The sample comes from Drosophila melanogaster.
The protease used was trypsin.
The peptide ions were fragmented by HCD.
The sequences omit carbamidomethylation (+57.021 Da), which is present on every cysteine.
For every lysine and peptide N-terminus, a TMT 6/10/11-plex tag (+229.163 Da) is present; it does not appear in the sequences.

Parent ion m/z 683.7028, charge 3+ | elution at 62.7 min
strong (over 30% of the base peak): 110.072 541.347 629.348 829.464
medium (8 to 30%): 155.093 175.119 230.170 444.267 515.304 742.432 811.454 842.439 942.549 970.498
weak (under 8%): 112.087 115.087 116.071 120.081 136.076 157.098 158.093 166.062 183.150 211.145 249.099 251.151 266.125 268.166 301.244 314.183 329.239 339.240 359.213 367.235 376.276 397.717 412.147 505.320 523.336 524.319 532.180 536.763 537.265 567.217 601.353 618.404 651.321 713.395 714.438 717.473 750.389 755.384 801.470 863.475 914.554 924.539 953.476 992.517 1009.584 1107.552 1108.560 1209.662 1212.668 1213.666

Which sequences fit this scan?
VDANISIHQEGDPLGVR, probability 0.99

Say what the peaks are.
110.072 -> immonium H, 112.087 -> immonium R-NH3, 157.098 -> int GV, 158.093 -> y1-NH3, 175.119 -> y1, 183.150 -> int PL-CO, 211.145 -> int PL, 230.170 -> intact tag, 251.151 -> int IH, 266.125 -> int HQ, 268.166 -> int PLG, 301.244 -> a1, 314.183 -> y3-NH3, 329.239 -> b1, 367.235 -> int PLGV, 444.267 -> b2, 515.304 -> b3, 524.319 -> y5-NH3, 541.347 -> y5, 601.353 -> a4, 629.348 -> b4, 713.395 -> y7, 714.438 -> a5, 742.432 -> b5, 801.470 -> a6, 811.454 -> b6-H2O, 829.464 -> b6, 842.439 -> y8, 914.554 -> a7, 924.539 -> b7-H2O, 942.549 -> b7, 953.476 -> y9-NH3, 970.498 -> y9, 1107.552 -> y10, 1108.560 -> y10+i

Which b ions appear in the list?
b1, b2, b3, b4, b5, b6 and b7.

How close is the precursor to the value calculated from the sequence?
The m/z should be 683.7024 in theory, so the error is +0.6 ppm.